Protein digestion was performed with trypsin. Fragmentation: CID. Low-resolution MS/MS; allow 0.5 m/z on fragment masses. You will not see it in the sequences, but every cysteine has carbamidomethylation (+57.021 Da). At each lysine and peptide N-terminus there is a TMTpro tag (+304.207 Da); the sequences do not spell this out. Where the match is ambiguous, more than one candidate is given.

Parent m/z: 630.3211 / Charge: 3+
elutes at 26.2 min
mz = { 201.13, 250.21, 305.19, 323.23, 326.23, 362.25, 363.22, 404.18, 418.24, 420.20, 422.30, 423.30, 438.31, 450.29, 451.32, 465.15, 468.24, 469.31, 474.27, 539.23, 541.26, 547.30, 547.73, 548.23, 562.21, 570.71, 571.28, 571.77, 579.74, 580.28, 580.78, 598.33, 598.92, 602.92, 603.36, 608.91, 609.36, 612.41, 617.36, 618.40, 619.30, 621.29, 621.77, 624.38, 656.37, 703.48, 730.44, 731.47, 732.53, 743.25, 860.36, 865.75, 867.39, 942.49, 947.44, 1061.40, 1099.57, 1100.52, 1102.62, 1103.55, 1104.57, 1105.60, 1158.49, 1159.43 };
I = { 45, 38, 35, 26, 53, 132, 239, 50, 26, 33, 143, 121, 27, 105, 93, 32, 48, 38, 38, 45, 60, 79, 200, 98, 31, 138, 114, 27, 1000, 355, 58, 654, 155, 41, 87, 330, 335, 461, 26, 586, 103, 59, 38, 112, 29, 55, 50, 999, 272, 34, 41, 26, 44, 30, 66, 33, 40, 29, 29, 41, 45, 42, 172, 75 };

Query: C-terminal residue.
Arginine, i.e. R.

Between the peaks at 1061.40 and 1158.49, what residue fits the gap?
Here the gap is 97.09, a match for proline (P) with its residue mass of 97.05.

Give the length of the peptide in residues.
It has 14 residues.

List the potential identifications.
* LEAIPNSGM[Oxidation]DHTQR (prob. 99%)

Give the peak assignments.
404.18 -> y3+, 418.24 -> b1+, 474.27 -> y8++, 541.26 -> y4+, 547.30 -> b2+, 570.71 -> y10-H2O++, 579.74 -> y10++, 617.36 -> b9++, 618.40 -> b3+, 619.30 -> b3+ isotope, 624.38 -> prec-H2O+++, 656.37 -> y5+, 703.48 -> a4+, 731.47 -> b4+, 732.53 -> b4+ isotope, 860.36 -> y7+, 942.49 -> b6+, 947.44 -> y8+, 1061.40 -> y9+, 1158.49 -> y10+, 1159.43 -> y10+ isotope

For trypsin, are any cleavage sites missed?
There are none.

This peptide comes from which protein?
Choline transporter-like protein 1 (SLC44A1, Q8WWI5), residues 76 to 89.

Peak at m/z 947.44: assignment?
It is y8+ at m/z 947.44: the last 8 residues (SGMDHTQR), charge 1+.